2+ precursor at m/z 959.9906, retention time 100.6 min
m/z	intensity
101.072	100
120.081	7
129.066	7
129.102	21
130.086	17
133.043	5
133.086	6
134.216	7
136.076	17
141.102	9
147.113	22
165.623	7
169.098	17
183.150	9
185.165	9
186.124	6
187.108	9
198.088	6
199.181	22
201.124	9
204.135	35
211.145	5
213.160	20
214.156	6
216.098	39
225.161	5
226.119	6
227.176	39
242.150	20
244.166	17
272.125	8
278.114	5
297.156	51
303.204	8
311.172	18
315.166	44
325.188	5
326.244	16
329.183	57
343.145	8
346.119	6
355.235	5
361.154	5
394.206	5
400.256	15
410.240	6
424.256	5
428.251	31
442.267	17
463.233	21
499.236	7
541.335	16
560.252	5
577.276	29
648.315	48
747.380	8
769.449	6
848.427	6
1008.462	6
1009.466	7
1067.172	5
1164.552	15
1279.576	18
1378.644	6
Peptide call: VSQLLVDGVC[Carbamidomethyl]TVANC[Carbamidomethyl]VGK (near certain, 99%)
Modified residues: carbamidomethylation on C10 and carbamidomethylation on C15
Chemical formula: C80H139N23O27S2
Monoisotopic mass: 1917.9652 Da
Cleavages seen: 15 of 17
Taxon: Mus musculus
Matched peaks: imm. Q 101.07, y1-H2O 129.10, y1-NH3 130.09, imm. C(cam) 133.04, y1 147.11, b2-H2O 169.10, int LV-CO 185.17, y2-H2O 186.12, b2 187.11, int SQ-H2O 198.09, int LL-CO 199.18, int TV 201.12, y2 204.14, int LV 213.16, int QL-CO 214.16, int SQ 216.10, int LL 227.18, int QL 242.15, int VDG 272.13, b3-H2O 297.16, y3 303.20, int SQL-H2O 311.17, b3 315.17, int LLV 326.24, int SQL 329.18, int VC[Carbamidomethyl]T-H2O 343.15, int ANC[Carbamidomethyl] 346.12, int QLL 355.24, int VC[Carbamidomethyl]T 361.15, a4 400.26, b4-H2O 410.24, b4 428.25, int SQLL 442.27, y4 463.23, b5 541.34, y5-NH3 560.25, y5 577.28, y6 648.32, y7 747.38, y8 848.43, y9 1008.46, y9 iso1 1009.47, y11 1164.55, y12 1279.58, y13 1378.64

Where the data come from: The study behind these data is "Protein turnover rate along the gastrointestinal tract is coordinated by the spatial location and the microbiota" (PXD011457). Biological source: Mus musculus. Sample conditions: fraction: SAX fraction pH 11. Peptides were generated by digestion with trypsin. How were the ions fragmented? By HCD.